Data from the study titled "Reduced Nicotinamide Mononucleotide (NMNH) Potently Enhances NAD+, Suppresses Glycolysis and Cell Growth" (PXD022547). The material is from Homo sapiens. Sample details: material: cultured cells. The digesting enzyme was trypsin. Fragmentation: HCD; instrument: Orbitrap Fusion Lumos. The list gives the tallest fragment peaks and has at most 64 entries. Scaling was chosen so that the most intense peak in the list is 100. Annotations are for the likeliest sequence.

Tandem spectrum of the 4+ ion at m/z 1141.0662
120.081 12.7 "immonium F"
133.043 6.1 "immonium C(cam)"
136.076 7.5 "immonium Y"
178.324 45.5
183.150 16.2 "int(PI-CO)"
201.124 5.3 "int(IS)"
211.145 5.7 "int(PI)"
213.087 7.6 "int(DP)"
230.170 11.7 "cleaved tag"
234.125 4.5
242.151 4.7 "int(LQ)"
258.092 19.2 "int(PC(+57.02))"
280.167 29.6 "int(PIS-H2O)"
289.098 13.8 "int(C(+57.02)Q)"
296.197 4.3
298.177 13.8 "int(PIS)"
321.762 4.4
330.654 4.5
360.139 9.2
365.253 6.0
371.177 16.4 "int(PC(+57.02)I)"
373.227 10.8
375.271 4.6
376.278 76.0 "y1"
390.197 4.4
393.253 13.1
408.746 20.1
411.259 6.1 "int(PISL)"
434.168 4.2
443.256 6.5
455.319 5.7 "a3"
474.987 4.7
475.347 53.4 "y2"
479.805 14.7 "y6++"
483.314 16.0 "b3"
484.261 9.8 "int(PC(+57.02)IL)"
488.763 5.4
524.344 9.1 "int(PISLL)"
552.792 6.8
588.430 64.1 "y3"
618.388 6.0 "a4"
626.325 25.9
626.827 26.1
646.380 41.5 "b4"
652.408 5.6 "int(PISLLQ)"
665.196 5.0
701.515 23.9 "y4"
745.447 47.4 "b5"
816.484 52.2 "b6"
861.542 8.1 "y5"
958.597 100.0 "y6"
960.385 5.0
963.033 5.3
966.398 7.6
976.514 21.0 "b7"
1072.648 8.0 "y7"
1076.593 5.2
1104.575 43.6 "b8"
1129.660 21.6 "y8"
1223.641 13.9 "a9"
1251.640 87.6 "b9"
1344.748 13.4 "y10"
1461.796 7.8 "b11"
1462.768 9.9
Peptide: (+229.16)-GPVYVAC(+57.02)QFPISLLQAC(+57.02)SGMNDPDFGYSQGNPC(+57.02)ILVK(+229.16)
Match probability: 0.90
Elemental formula: C197[13C]8H316N48[15N]2O59S4
Precursor mass error: +0.0 ppm
Intensity explained: 79%
Backbone bonds with an ion: 17 of 36
Source protein: Sodium/potassium-transporting ATPase subunit beta-3 (ATP1B3, P54709)
Protein's organism: Homo sapiens